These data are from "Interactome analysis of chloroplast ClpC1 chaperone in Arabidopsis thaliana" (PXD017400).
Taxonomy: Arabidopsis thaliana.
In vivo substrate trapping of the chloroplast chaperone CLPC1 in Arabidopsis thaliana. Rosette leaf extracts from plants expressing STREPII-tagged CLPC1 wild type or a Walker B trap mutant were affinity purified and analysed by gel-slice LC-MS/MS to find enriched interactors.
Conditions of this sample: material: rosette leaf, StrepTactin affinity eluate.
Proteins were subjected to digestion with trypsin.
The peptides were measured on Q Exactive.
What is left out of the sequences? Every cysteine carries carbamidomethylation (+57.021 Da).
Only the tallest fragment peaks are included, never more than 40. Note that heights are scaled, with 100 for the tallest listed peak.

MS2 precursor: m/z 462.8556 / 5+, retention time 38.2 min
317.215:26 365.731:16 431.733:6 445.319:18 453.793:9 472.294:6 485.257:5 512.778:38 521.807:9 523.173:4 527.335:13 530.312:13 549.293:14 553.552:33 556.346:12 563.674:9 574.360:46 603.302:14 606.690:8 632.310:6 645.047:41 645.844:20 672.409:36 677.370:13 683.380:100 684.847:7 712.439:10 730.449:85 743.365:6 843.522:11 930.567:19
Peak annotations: y_3 317.215 | y_4 445.319 | y_5 574.360 | y_7 730.449 | y_7++ 365.731 | y_8 843.522 | y_9 930.567 | y_10++ 530.312 | y_15+++ 563.674 | y_16+++ 606.690 | y_18+++ 683.380 | y_5-H2O 556.346 | y_7-H2O 712.439 | internal YDDE 523.173
Peptide call: VYDDEVRKFVESLGVEKIGK (very high, 99%)
Monoisotopic mass: 2309.2267 Da | Mass error: +6.4 ppm | Bond coverage: 10 of 19 | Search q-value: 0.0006 | Neutral mass: 2309.242 Da | Order taken from the database: V1-Y2, V6-V10, G14-V15, I18-K20